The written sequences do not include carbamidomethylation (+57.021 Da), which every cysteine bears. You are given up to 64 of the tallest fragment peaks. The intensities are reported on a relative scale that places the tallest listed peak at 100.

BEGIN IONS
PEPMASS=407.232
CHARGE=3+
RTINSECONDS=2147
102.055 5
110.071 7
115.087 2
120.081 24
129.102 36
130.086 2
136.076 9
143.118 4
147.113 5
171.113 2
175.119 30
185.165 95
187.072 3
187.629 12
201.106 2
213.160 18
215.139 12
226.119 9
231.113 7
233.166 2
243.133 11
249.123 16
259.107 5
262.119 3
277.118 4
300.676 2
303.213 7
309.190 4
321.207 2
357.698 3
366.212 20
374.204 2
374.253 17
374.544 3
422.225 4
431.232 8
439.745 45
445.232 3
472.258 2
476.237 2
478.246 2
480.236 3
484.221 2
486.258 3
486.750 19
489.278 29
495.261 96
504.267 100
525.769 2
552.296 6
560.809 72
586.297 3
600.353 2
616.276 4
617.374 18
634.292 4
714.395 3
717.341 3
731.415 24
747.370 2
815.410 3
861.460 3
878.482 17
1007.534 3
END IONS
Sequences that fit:
- VIEFNKDAKR, probability 99%
PTMs: none; Monoisotopic mass: 1218.6721 Da; Intensity explained: 78%; Bond coverage: 8 of 9; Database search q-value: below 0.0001; Measured neutral mass: 1218.674 Da; Order taken from the database: F4-N5
Fragment annotation:
- 175.119: y1
- 303.213: y2
- 374.253: y3
- 187.629: y3²⁺
- 617.374: y5
- 309.190: y5²⁺
- 878.482: y7
- 439.745: y7²⁺
- 1007.534: y8
- 504.267: y8²⁺
- 560.809: y9²⁺
- 213.160: b2
- 731.415: b6
- 366.212: b6²⁺
- 300.676: y5-NH3²⁺
- 861.460: y7-NH3
- 431.232: y7-NH3²⁺
- 495.261: y8-H2O²⁺
- 552.296: y9-NH3²⁺
- 357.698: b6-NH3²⁺
- 185.165: a2
- 187.072: internal-DA
- 215.139: internal-IE-CO
- 243.133: internal-IE
- 249.123: internal-EF-CO
- 259.107: internal-EF-H2O
- 262.119: internal-FN
- 277.118: internal-EF
- 102.055: E immonium
- 120.081: F immonium

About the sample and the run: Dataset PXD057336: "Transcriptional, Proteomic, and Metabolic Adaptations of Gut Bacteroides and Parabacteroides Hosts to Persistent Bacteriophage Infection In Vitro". Enzyme used for proteolysis: trypsin. Instrument: Orbitrap Exploris 480, HCD.